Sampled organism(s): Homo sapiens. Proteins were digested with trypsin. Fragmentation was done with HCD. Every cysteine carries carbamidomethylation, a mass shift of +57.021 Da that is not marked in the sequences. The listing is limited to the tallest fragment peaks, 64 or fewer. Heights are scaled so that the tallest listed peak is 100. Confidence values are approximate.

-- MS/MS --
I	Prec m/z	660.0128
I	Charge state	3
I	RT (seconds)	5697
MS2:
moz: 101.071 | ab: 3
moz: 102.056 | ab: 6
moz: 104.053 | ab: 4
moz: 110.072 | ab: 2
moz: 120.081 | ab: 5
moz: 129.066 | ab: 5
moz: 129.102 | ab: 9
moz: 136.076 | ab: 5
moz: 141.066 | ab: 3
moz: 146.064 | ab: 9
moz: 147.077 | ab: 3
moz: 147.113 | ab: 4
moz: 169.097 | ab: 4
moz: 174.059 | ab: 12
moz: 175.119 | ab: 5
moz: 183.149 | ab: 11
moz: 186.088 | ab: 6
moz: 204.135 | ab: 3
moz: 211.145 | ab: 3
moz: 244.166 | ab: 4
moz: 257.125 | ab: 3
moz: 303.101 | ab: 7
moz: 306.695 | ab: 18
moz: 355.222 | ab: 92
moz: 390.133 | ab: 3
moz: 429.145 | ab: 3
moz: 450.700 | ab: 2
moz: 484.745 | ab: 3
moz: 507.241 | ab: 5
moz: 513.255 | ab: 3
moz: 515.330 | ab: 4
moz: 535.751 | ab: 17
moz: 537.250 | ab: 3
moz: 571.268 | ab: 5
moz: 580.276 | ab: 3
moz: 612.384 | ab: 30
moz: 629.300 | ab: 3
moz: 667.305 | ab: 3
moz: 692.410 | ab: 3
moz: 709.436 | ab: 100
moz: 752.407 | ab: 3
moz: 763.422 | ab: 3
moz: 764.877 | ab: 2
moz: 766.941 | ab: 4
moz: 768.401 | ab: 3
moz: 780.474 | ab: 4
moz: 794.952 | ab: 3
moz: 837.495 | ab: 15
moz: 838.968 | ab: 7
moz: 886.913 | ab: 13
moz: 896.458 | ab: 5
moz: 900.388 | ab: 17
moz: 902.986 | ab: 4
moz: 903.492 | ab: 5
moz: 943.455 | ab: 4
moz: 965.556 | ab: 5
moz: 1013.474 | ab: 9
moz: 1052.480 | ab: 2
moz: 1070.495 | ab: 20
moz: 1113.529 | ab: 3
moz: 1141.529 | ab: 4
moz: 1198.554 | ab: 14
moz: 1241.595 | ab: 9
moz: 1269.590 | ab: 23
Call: [+42.0106]-MESGPRAELGAGAPPAVVAR
Probability: 99%
PTMs: acetylation on the N-terminus | Backbone bonds with an ion: 12 of 19 | From protein: MAP7 domain-containing protein 1 (MAP7D1, Q3KQU3) | Location: 1-20 | Organism: Homo sapiens | Measured neutral mass: 1977.017 Da | Stretches of unproven order: G4-E8, A16-A19
Annotation: 101.071 (internal GA-CO), 102.056 (imm. E), 104.053 (imm. M), 129.066 (internal GA), 146.064 (a1), 169.097 (internal AP), 174.059 (b1), 175.119 (y1), 186.088 (internal GAG), 257.125 (internal GAGA), 303.101 (b2), 306.695 (y6^2+), 355.222 (y7^2+), 390.133 (b3), 429.145 (b4-H2O), 450.700 (b8^2+), 507.241 (b9^2+), 515.330 (y5), 535.751 (b10^2+), 571.268 (b11^2+), 612.384 (y6), 692.410 (y7-NH3), 709.436 (y7), 780.474 (y8), 794.952 (y17^2+), 837.495 (y9), 900.388 (b8), 902.986 (y19^2+), 903.492 (y19^2+ M+1), 965.556 (y11), 1013.474 (b9), 1052.480 (b10-H2O), 1070.495 (b10), 1141.529 (b11), 1198.554 (b12), 1241.595 (a13), 1269.590 (b13)